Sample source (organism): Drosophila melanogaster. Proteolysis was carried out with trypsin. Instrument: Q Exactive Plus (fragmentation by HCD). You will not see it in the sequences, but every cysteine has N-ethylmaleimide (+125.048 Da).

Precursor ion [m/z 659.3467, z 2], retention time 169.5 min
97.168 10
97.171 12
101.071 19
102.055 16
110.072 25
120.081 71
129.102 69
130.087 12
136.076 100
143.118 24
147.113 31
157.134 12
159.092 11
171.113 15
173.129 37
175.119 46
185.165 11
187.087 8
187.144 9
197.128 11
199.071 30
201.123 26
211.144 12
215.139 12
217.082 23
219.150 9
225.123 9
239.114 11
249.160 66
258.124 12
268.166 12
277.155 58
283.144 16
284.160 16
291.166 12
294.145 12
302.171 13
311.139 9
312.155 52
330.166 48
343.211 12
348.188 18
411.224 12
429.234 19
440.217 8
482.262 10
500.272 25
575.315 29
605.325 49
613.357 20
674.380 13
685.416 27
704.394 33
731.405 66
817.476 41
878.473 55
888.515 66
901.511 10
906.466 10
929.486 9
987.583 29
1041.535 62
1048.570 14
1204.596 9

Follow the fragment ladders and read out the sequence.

The precursor ion at m/z 659.3467 carries charge 2+, so its neutral mass is 1316.679 Da.

Stepping through the y ions from the C-terminus, beginning from water plus a proton (19.018):
y1 175.119: +156.101 = R
y 575.315: +400.196 = a gap that this step does not resolve
y 674.380: +99.065 = V
y 731.405: +57.025 = G
y 878.473: +147.068 = F
y 1041.535: +163.062 = Y
y 1204.596: +163.061 = Y
Interval from the last y ion to the full peptide (MH+): 113.09 = L/I

b ladder (N-terminus first), start = proton (1.007):
b2 277.155: +276.148 = a gap that could be L/I + Y
b3 440.217: +163.062 = Y

The steps fix LYYFGV<gap 400.196>R, where a mass stands for residues that they leave open. L stands for leucine or isoleucine, which have the same mass.

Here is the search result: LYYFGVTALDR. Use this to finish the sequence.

The gap of 400.196 is TALD, calculated 400.196.
The whole peptide comes to 1316.676 Da, against 1316.679 measured.

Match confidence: 0.99
Interpreted peaks: y1 at 175.119, y5 at 575.315, y6 at 674.380, y7 at 731.405, y8 at 878.473, y9 at 1041.535, y10 at 1204.596, b2 at 277.155, b3 at 440.217, a2 at 249.160, imm. F at 120.081, imm. Y at 136.076